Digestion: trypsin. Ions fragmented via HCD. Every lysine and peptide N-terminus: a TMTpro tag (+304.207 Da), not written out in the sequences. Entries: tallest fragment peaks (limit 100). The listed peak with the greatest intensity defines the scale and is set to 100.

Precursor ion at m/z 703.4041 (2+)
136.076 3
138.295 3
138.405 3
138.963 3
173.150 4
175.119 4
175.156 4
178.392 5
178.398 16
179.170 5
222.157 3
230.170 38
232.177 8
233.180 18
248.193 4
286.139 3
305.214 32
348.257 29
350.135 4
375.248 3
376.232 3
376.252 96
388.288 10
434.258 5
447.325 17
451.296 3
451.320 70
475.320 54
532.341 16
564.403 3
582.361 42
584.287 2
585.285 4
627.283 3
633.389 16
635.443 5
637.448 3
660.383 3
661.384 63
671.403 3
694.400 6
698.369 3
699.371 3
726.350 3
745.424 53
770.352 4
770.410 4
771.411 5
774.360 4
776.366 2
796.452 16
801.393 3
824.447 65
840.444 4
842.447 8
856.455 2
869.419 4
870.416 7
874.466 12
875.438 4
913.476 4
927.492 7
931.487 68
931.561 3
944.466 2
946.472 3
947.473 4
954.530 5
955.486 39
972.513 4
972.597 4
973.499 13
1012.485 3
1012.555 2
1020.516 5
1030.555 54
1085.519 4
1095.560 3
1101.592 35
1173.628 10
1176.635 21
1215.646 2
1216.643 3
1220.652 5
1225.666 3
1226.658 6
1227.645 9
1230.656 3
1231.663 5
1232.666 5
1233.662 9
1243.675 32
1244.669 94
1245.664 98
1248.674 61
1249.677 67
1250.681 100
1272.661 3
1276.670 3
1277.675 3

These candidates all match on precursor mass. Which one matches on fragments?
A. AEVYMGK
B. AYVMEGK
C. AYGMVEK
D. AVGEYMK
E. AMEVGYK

D; AVGEYMK. Matching the b and y ions to the spectrum gives 4 for A, 5 for B, 5 for C, 12 for D and 5 for E.

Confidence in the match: very high
Marked peaks:
451.320: y1 +K
582.361: y2 +M
745.424: y3 +Y
874.466: y4 +E
931.487: y5 +G
1030.555: y6 +V
376.252: b1 +A
475.320: b2 +V
532.341: b3 +G
661.384: b4 +E
824.447: b5 +Y
955.486: b6 +M
856.455: y4-H2O
913.476: y5-H2O
1012.555: y6-H2O
348.257: a1
447.325: a2
633.389: a4
796.452: a5
927.492: a6
694.400: p-H2O++
286.139: internal VGE
350.135: internal GEY
136.076: Y immonium
305.214: intact tag